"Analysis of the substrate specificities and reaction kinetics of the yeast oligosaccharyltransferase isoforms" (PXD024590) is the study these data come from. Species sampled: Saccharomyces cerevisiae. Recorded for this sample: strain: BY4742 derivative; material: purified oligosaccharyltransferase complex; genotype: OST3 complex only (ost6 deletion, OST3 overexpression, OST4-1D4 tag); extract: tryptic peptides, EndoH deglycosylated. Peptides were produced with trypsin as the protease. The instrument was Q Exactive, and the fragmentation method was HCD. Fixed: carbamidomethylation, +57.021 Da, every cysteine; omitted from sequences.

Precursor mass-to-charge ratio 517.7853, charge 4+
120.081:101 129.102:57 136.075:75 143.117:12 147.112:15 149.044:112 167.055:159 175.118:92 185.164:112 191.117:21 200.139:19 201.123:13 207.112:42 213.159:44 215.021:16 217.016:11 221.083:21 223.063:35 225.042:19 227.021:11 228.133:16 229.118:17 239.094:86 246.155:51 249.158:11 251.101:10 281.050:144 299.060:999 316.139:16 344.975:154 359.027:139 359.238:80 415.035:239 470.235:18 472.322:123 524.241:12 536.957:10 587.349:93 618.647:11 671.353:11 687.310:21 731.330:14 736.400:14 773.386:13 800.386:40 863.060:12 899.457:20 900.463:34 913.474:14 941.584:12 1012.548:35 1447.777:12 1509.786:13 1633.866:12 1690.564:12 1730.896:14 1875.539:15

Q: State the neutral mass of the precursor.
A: The value is 2067.112 Da, the product of (m/z − 1.00728) and 4.

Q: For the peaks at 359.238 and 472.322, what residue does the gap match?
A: It works out to 113.084, which fits leucine or isoleucine (L/I) (residue mass 113.084).

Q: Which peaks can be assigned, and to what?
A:
- 175.118: y1 +R
- 246.155: y2 +A
- 359.238: y3 +I
- 472.322: y4 +L
- 587.349: y5 +D
- 213.159: b2 +VL
- 736.400: b7
- 899.457: b8 +Y
- 1012.548: b9 +I
- 185.164: a2
- 470.235: int(LNNQ)
- 136.075: Imm-Y

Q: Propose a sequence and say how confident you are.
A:
1) VLASLHDYILNNQDLIAR: high, 99%

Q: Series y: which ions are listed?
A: y1, y2, y3, y4 and y5.

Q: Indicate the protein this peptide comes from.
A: Putative aldehyde dehydrogenase-like protein YHR039C (MSC7, P38694), residues 159 to 176.

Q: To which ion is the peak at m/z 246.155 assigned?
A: The peak at m/z 246.155 belongs to y2, i.e. the last 2 residues (AR), charge 1+.